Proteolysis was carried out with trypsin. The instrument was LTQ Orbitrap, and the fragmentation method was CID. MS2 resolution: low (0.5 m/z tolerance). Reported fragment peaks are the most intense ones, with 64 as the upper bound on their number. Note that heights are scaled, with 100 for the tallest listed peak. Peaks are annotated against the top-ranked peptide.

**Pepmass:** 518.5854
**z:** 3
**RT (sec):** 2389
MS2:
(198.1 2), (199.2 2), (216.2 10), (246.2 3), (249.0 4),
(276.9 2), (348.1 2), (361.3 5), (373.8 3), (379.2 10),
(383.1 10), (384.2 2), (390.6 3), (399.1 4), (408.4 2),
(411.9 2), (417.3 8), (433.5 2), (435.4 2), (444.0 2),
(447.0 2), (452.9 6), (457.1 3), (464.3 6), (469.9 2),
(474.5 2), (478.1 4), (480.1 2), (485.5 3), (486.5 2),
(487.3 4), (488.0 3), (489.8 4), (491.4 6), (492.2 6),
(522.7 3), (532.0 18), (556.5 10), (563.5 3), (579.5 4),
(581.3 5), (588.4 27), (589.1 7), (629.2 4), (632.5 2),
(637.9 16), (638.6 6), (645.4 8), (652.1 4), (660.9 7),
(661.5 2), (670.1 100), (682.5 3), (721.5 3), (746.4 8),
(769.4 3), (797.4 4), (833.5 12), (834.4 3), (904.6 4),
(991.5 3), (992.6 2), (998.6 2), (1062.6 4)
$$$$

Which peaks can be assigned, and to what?
  670.1 y12²⁺
  588.4 y11²⁺
  532.0 y10²⁺
  833.5 y7
  383.1 y3
  379.2 b3
  216.2 b2
  746.4 y6
  417.3 y7²⁺
  645.4 y5
  452.9 y8²⁺
  1062.6 y10
  904.6 y8
  991.5 y9
  246.2 y2
  721.5 b7
  563.5 b5
  834.4 y7 13C
  198.1 b2-H2O
  384.2 y3 13C
  632.5 b6-H2O
  992.6 y9 13C

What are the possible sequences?
SKYLASASTM[Oxidation]DHAR [near certain]

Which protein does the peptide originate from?
Myelin basic protein (MBP, P02687), residues 10 to 23.

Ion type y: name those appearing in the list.
y2, y3, y5, y6, y7, y8, y9, y10, y11 and y12.

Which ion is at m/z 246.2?
m/z 246.2 is labelled y2, which refers to the last 2 residues (AR), charge 1+.

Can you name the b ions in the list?
b2, b3, b5 and b7.